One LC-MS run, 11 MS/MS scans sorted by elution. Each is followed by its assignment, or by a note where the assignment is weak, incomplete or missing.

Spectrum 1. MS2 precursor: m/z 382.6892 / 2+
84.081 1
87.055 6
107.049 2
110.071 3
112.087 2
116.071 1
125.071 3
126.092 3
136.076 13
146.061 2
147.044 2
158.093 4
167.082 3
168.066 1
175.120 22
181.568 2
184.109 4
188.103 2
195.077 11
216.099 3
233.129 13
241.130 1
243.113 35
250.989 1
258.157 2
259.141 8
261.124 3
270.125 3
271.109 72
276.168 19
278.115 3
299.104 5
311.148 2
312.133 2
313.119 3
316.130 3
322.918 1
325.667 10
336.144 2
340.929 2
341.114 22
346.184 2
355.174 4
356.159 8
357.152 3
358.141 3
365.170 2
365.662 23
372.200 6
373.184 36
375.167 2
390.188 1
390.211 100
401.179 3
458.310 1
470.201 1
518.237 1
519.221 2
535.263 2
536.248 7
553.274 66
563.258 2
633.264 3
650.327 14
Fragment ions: -
Suggested sequence: no peptide assigned

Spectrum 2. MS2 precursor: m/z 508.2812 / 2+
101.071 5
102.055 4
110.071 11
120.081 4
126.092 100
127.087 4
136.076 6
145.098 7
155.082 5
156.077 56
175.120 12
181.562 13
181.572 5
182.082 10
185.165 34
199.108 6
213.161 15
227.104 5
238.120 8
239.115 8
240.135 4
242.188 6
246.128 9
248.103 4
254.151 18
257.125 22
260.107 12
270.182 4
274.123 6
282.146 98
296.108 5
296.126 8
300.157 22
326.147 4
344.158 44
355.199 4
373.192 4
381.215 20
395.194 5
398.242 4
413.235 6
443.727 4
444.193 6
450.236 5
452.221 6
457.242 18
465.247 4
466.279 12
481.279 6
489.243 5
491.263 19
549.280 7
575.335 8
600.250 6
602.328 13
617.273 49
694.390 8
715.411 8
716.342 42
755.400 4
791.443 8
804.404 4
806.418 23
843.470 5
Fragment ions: 175.120 (y1), 489.243 (y4), 602.328 (y5), 715.411 (y6), 843.470 (y7), 413.235 (y7-18^2), 155.082 (b2-18), 145.098 (a2), 101.071 (imm Q), 102.055 (imm E)
Suggested sequence: TAQILENAR
Certainty: 85%
Molecular formula: C42H74N14O15 | Precursor mass error: +2.0 ppm | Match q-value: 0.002 | From protein: Serine/threonine-protein kinase PKH2 (PKH2, Q12236)

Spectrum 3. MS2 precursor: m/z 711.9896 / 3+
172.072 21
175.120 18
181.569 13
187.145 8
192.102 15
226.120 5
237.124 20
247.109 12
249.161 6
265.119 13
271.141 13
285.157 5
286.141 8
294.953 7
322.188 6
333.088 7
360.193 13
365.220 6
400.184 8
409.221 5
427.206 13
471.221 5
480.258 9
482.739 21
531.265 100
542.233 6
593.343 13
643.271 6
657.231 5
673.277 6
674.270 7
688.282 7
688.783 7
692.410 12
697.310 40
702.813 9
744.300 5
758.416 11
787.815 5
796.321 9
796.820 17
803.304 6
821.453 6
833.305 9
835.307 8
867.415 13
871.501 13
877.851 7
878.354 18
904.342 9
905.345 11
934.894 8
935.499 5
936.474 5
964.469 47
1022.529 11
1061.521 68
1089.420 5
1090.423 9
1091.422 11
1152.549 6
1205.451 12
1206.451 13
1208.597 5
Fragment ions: -
Suggested sequence: unidentified

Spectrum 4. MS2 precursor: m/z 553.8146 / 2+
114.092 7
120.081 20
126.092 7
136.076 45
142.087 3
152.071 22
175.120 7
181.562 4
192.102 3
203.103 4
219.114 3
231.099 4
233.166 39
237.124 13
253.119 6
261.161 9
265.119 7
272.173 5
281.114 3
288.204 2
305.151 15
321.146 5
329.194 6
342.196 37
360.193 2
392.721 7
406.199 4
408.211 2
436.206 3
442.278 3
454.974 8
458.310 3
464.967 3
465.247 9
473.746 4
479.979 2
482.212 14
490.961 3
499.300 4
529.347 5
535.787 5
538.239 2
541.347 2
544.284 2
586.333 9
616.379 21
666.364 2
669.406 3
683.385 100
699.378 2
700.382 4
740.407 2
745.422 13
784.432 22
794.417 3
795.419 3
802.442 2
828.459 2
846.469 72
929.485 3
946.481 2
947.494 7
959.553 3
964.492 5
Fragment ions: 175.120 (y1), 288.204 (y2), 458.310 (y3), 529.347 (y4), 616.379 (y5), 745.422 (y6), 846.469 (y7), 959.553 (y8), 261.161 (b2), 828.459 (y7-18), 233.166 (a2), 120.081 (imm F), 126.092 (imm K(ac)-17)
Suggested sequence: FITESAK(ac)LR
Certainty: 99%
Molecular formula: C50H83N13O15 | Precursor mass error: +1.3 ppm | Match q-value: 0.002 | From protein: Chromatin-remodeling ATPase INO80 (INO80, P53115)

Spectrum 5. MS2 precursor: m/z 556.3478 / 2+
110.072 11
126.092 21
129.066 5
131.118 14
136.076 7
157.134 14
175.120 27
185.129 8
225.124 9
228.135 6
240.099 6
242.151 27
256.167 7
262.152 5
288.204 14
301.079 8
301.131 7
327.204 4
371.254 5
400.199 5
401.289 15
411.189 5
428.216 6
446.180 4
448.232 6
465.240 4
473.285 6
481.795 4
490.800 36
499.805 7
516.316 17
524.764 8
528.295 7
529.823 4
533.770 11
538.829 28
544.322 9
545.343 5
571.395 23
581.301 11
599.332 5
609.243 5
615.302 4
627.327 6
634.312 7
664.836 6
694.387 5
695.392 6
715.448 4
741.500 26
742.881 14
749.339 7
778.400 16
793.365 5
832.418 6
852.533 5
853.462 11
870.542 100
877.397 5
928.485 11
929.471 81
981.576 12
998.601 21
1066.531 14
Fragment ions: 175.120 (y1), 288.204 (y2), 401.289 (y3), 516.316 (y4), 998.601 (y8), 499.805 (y8^2), 981.576 (y8-17), 490.800 (y8-18^2), 126.092 (imm K(ac)-17)
Suggested sequence: LPSK(ac)KDLLR
Certainty: 45%
Other contenders: LPSKK(ac)DLLR [35%]
The doubt is over which residue is modified.
Probable co-eluting peptide: M(ox)SQDWWSR [z=2] - 262.152 (y2), 448.232 (y3), 634.312 (y4), 749.339 (y5), 877.397 (y6)

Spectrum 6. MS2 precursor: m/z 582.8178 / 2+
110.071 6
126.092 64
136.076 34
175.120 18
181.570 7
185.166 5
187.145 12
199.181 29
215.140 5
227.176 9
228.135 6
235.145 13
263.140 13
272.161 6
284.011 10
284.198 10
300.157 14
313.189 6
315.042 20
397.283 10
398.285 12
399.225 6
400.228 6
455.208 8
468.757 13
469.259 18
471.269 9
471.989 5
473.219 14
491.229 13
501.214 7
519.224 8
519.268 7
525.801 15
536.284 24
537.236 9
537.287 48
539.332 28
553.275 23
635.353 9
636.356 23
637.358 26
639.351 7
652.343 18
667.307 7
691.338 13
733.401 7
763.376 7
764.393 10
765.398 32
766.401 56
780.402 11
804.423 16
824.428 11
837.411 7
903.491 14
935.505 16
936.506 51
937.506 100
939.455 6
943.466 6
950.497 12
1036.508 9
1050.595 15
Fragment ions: 175.120 (y1), 471.269 (y4), 733.401 (y6), 228.135 (b2), 136.076 (imm Y)
Suggested sequence: VQGFYVPQAR
Certainty: 40%

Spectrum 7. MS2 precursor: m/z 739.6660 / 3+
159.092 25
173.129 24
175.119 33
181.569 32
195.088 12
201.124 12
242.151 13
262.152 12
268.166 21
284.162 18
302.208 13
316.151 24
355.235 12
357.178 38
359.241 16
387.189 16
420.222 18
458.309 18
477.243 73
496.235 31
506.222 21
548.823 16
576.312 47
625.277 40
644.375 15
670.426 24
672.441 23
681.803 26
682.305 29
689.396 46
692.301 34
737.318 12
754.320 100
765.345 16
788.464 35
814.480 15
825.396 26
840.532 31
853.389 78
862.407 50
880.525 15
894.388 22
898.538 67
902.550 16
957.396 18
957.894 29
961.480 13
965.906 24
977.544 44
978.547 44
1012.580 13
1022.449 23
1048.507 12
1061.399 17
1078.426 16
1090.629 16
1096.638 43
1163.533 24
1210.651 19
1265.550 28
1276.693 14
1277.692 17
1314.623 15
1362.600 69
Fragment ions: -
Suggested sequence: unknown

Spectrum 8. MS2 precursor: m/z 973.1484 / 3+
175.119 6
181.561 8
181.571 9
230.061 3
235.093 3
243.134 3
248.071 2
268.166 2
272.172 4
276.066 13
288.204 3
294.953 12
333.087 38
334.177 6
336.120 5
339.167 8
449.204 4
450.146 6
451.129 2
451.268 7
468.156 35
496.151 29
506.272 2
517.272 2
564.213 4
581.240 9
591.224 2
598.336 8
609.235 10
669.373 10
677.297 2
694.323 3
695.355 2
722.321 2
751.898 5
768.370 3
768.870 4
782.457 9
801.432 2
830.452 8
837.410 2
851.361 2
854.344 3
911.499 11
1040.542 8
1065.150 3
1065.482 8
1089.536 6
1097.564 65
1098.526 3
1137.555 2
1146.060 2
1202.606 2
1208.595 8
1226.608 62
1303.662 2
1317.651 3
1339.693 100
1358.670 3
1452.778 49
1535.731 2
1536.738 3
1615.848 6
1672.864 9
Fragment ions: -
Suggested sequence: unknown

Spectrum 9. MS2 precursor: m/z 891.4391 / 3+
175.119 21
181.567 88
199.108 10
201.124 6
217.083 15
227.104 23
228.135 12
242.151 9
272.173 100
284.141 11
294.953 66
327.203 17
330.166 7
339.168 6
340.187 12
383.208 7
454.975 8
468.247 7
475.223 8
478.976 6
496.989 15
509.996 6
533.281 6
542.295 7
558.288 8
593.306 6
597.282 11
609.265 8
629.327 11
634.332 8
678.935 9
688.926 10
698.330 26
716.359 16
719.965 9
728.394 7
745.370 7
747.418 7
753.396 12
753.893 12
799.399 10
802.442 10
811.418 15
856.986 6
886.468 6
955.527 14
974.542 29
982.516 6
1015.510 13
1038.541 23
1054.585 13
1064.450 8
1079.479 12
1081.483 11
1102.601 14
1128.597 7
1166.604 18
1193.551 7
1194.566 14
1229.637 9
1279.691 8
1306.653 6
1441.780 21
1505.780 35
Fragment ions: 175.119 (y1), 272.173 (y2), 716.359 (y6), 886.468 (y7), 1015.510 (y8), 1128.597 (y9), 1229.637 (y10), 217.083 (b2), 330.166 (b3), 799.399 (b7), 383.208 (PWV internal)
Suggested sequence: SEISPWVSQWNETLEK(ac)ELSDPR
Certainty: 90%
Molecular formula: C118H178N30O41 | Precursor mass error: +7.1 ppm | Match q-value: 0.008 | From protein: Origin recognition complex subunit 4 (ORC4, P54791)

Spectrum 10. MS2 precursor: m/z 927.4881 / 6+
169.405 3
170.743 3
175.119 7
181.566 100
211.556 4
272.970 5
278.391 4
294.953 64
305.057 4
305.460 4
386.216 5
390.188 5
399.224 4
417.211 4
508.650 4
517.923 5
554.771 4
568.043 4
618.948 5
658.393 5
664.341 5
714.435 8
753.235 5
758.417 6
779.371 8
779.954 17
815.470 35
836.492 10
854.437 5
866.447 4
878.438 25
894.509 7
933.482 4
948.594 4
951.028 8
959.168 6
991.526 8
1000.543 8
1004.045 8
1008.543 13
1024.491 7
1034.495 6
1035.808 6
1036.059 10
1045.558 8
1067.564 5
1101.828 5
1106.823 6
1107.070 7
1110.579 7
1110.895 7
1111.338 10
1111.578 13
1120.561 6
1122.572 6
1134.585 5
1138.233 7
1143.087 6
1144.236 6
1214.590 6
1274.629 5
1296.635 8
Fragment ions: -
Suggested sequence: unidentified

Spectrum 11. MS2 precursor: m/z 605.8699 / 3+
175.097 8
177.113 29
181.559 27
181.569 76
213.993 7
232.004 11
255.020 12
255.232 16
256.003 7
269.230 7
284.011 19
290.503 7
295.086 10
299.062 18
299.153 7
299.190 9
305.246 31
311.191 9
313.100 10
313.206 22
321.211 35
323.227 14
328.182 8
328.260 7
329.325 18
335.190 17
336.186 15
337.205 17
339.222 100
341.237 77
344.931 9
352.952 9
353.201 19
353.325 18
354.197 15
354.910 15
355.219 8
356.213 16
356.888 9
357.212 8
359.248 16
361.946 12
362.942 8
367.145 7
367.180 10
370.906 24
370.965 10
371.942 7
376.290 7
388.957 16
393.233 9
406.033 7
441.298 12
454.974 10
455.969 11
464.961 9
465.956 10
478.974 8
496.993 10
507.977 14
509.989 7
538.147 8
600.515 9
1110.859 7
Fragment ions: -
Suggested sequence: no peptide assigned

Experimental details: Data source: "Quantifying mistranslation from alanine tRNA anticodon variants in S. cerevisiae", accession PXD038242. The sample was taken from Saccharomyces cerevisiae. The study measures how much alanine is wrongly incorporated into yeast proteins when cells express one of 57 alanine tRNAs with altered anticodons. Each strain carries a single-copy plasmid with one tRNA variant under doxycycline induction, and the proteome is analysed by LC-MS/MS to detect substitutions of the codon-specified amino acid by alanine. Recorded for this sample: material: cells; medium: medium lacking leucine and uracil. The peptides result from digestion with trypsin. Mass spectrometer: Orbitrap Eclipse. Fragmentation method: HCD.